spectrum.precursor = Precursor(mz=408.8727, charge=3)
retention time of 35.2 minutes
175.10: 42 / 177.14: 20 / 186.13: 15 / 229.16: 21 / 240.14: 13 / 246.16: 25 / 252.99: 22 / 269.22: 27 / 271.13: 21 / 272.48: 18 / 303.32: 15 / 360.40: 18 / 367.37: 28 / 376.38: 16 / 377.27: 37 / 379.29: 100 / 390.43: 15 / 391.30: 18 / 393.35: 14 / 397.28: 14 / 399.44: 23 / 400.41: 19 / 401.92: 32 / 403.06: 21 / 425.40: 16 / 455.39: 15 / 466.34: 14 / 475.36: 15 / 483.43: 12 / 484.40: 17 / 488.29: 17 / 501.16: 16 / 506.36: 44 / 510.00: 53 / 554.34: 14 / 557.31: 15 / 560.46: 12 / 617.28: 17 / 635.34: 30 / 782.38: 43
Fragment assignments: 175.10 is y1, 246.16 is y2, 377.27 is y3, 506.36 is y4, 635.34 is y5, 782.38 is y6, 484.40 is y8²⁺, 360.40 is b6²⁺, 229.16 is y2-NH3, 488.29 is y4-H2O, 240.14 is b2-H2O
Putative IDs:
1. EKGKFEEMAR - 99%
PTMs: none | Calculated mass: 1223.5969 Da | Intensity explained: 32% | Backbone bonds with an ion: 7 of 9 | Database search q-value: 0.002 | Protein: High mobility group protein B1 (HMGB1, A0A6J0T6K3) | Residues: 56-65 | Protein's organism: Pogona vitticeps | Order not fixed by the main ion series: E1-K2, G3-K4

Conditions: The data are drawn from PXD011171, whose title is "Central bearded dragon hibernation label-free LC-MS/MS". Sample origin: Pogona vitticeps. Digestion protease: trypsin. The mass spectrometer used for acquisition was Orbitrap Fusion Lumos. Fragment m/z values are accurate only to about 0.5.